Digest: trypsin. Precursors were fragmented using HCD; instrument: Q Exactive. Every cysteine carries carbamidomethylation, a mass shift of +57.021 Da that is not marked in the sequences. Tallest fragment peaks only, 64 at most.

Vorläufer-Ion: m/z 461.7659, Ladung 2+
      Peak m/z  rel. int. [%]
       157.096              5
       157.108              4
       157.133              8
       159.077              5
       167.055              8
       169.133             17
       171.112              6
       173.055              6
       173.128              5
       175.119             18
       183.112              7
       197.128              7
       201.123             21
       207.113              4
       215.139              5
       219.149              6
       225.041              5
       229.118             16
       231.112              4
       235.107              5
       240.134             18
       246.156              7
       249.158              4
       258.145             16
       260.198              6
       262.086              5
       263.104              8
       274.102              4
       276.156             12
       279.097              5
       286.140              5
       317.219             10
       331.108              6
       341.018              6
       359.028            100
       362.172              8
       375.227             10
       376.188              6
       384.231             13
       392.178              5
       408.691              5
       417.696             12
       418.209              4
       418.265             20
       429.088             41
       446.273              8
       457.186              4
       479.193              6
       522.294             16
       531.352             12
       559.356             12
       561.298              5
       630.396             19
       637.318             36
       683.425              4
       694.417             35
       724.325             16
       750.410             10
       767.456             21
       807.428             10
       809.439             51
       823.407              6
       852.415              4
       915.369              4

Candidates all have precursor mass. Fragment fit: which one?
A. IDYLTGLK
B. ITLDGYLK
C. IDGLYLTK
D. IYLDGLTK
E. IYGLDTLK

A fits best. The b and y ion matches total 8 for A, 3 for B, 4 for C, 2 for D and 2 for E.

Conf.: 99%
Peak annotations:
m/z 809.439: y7
m/z 694.417: y6
m/z 201.123: a2
m/z 418.265: y4
m/z 229.118: b2
m/z 531.352: y5
m/z 317.219: y3
m/z 260.198: y2
m/z 392.178: b3